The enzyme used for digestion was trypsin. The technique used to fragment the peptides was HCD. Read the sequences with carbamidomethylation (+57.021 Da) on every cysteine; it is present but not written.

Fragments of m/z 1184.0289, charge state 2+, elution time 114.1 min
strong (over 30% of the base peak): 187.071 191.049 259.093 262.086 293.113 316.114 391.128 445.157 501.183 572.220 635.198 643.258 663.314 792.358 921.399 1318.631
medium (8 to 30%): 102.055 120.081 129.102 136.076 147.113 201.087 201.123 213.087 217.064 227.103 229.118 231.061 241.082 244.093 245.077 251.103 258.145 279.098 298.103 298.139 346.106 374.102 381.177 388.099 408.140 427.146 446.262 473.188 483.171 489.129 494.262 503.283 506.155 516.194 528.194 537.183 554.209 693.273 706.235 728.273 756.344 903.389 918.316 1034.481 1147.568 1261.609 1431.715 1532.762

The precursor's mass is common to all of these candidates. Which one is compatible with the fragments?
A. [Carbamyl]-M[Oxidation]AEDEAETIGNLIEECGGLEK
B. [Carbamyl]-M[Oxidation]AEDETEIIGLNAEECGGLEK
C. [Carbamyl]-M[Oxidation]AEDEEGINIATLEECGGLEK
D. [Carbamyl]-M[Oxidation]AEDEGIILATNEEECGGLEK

A, that is, [Carbamyl]-M[Oxidation]AEDEAETIGNLIEECGGLEK. Compare the matched b and y ions: 18 for A, 11 for B, 12 for C and 11 for D.

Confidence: strong, 90%
Marked peaks: 102.06 -> imm. E, 129.10 -> y(1)-H2O, 147.11 -> y(1), 191.05 -> b(1), 258.15 -> y(2)-H2O, 262.09 -> b(2), 298.10 -> internal AED-H2O, 316.11 -> internal AED, 391.13 -> b(3), 445.16 -> internal AEDE, 446.26 -> y(4), 503.28 -> y(5), 506.16 -> b(4), 635.20 -> b(5), 663.31 -> y(6), 706.24 -> b(6), 792.36 -> y(7), 903.39 -> y(8)-H2O, 918.32 -> b(8)-H2O, 921.40 -> y(8), 1034.48 -> y(9), 1147.57 -> y(10), 1261.61 -> y(11), 1318.63 -> y(12), 1431.72 -> y(13), 1532.76 -> y(14)